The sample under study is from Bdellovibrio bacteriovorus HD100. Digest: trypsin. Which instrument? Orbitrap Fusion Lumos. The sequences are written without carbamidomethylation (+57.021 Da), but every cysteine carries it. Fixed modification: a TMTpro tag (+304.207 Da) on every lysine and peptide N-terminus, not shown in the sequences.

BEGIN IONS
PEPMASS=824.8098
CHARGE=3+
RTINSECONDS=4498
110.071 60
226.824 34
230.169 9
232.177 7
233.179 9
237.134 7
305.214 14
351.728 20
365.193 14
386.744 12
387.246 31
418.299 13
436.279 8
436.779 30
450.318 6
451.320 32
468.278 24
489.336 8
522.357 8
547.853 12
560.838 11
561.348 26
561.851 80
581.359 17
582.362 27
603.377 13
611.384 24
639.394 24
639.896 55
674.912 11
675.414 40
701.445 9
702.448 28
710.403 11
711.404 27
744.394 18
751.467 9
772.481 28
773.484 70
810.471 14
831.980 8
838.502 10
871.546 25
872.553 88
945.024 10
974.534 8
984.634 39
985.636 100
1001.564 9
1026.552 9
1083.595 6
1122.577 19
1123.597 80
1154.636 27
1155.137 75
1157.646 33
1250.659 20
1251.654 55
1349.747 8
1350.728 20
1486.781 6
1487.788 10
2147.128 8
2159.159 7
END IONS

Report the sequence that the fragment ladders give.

Charge 3+ and m/z 824.8098 put the neutral mass of the precursor at 2471.408 Da.

From a start of water plus a proton (19.018), the y ions read from the C-terminal end:
y1 451.320: +432.302 = K(+304.21)
y2 582.362: +131.042 = M
y3 711.404: +129.042 = E
y4 810.471: +99.067 = V
y6 1026.552: +216.081 = a gap, perhaps D + T, or E + S
y7 1123.597: +97.045 = P
y(n) 1251.654: +128.057 = a gap, perhaps Q, or A + G
y(n) 1350.728: +99.074 = V
y(n) 1487.788: +137.060 = H
Step from the last y ion to MH+: 984.63 = a gap, not read here

b ladder (N-terminus first), start = proton (1.007):
b1 418.299: +417.292 = L/I with the terminal +304.21
b2 489.336: +71.037 = A
b(n) 603.377: +114.041 = perhaps N, or G + G
b(n) 702.448: +99.071 = V
b(n) 773.484: +71.036 = A
b(n) 872.553: +99.069 = V
b(n) 985.636: +113.083 = L/I

Sequence with mass gaps: LA{114.041}VAVLHV{128.057}P{216.081}VEMK. Any L could be I.

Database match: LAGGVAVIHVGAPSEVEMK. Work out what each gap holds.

114.041: GG, 114.043 by calculation
128.057: GA, 128.059 by calculation
216.081: SE, 216.075 by calculation
The whole peptide comes to 2471.407 Da, against 2471.408 measured.

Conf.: 0.99
Identified fragments:
b8	985.64
b7	872.55
y7	1123.60
b9++	561.85
b6	773.48
imm. H	110.07
b11++	639.90
y9	1251.65
b12++	675.41
y1	451.32
b5	702.45
y3	711.40
y2	582.36
b10++	611.38
y10	1350.73
y11++	744.39
int(HVGA)	365.19
whole tag	305.21
y4	810.47
b1	418.30
b4	603.38
y11	1487.79
y6	1026.55
b2	489.34
b15++	831.98
int(HV)	237.13